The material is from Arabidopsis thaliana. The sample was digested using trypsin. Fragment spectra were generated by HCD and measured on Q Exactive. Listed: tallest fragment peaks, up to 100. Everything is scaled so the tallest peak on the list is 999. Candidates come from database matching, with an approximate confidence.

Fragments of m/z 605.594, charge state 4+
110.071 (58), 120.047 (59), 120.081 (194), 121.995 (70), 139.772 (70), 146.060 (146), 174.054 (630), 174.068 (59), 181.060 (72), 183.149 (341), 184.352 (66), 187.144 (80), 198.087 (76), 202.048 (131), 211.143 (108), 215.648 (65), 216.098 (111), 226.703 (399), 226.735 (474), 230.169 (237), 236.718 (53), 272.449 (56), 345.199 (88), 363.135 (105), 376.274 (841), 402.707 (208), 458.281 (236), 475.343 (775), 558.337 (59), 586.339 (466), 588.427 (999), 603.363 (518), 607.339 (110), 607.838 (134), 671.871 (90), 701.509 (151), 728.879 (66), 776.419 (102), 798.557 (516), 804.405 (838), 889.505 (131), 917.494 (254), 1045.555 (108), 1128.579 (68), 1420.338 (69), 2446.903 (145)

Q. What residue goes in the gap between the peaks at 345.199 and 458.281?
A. Peak-to-peak difference 113.082; matches leucine or isoleucine (L/I), residue mass 113.084.

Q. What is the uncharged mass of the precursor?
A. 2418.347 Da, the result of (m/z minus 1.00728) times 4.

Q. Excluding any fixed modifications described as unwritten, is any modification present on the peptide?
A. Yes, the peptide carries a TMT 6/10/11-plex tag on the N-terminus, dioxidation on W4, oxidation on M11 and a TMT 6/10/11-plex tag on K16.

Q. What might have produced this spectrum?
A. [TMT6plex]-DIQW[Dioxidation]LQTITNM[Oxidation]PILVK[TMT6plex]
How sure: 90%
Not ruled out: none found

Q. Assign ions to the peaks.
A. y1 +K[TMT6plex] at 376.274, y2 +V at 475.343, y3 +L at 588.427, y4 +I at 701.509, y5 +P at 798.557, b1 +[TMT6plex]-D at 345.199, b2 +I at 458.281, b3 +Q at 586.339, b4 +W[Dioxidation] at 804.405, b5 +L at 917.494, b6 +Q at 1045.555, b7-H2O at 1128.579, a3 at 558.337, a4 at 776.419, a5 at 889.505, PI-CO internal at 183.149, TN-H2O internal at 198.087, PI internal at 211.143, TN internal at 216.098, TNM[Oxidation] internal at 363.135, cleaved tag at 230.169

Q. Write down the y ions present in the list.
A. y1, y2, y3, y4 and y5.

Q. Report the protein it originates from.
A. Glycolate oxidase 2 (GLO2, Q9LRS0), residues 215 to 230; number of other genes with the same peptide: 4.